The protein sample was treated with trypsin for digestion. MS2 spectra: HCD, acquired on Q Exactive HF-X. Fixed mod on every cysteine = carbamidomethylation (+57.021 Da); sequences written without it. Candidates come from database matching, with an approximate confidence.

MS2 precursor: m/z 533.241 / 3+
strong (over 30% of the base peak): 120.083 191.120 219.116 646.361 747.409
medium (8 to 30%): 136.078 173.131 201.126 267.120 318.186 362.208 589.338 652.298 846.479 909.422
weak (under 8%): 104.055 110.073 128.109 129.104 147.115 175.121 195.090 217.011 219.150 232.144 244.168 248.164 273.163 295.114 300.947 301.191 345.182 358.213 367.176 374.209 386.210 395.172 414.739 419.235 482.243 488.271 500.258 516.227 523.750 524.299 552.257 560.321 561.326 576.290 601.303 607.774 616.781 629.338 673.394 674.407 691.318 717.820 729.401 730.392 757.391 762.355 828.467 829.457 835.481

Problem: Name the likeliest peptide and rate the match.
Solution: YMAEGHFADGSMGPK - high, 99%

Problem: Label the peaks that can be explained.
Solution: 120.083 (immonium F), 136.078 (immonium Y), 267.120 (a2), 652.298 (y13(2+)), 909.422 (y9), 129.104 (y1-H2O), 762.355 (y8), 552.257 (y11(2+)), 717.820 (y14(2+)), 110.073 (immonium H), 104.055 (immonium M), 147.115 (y1), 523.750 (y10(2+)), 244.168 (y2), 576.290 (y6), 395.172 (internal AEGH), 301.191 (y3), 607.774 (y12-H2O(2+)), 691.318 (y7), 295.114 (b2), 616.781 (y12(2+))
Likely interfering peptide: AFVTGGGINTK (2+, m/z 532.80): 219.116 (b2), 248.164 (y2), 318.186 (b3), 362.208 (y3), 419.235 (b4), 589.338 (y6), 646.361 (y7), 747.409 (y8), 846.479 (y9)